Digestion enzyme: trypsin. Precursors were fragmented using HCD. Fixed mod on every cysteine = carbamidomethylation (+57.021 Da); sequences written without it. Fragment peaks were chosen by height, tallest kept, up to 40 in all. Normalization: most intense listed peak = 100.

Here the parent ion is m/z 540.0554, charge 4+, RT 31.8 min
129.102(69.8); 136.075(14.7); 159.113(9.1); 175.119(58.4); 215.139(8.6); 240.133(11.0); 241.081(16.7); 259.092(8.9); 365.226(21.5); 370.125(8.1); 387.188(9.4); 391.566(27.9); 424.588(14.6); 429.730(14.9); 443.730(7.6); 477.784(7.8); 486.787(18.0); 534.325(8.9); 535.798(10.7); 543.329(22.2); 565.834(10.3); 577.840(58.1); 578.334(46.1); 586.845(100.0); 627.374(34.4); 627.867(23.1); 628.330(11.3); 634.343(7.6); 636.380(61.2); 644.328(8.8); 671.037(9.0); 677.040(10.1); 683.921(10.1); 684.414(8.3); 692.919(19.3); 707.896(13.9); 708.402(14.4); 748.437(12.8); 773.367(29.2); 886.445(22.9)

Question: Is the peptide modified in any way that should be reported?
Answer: No modification to report.

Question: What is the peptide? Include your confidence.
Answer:
  KKEEEELVSLKDRIERR, 99%

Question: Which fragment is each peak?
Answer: {"175.119": "y1", "365.226": "y5^2+", "486.787": "y7^2+", "543.329": "y8^2+", "586.845": "y9^2+", "391.566": "y9^3+", "636.380": "y10^2+", "424.588": "y10^3+", "692.919": "y11^2+", "634.343": "y15^3+", "677.040": "y16^3+", "129.102": "b2^2+", "644.328": "b5", "773.367": "b6", "387.188": "b6^2+", "886.445": "b7", "443.730": "b7^2+", "477.784": "y7-H2O^2+", "534.325": "y8-H2O^2+", "577.840": "y9-H2O^2+", "578.334": "y9-NH3^2+", "627.374": "y10-H2O^2+", "627.867": "y10-NH3^2+", "683.921": "y11-H2O^2+", "684.414": "y11-NH3^2+", "748.437": "y12-H2O^2+", "535.798": "p-NH3^4+", "241.081": "int. EE-H2O", "259.092": "int. EE"}

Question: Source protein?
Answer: Troponin T, cardiac muscle (TNNT2, P45379), residues 124 to 140.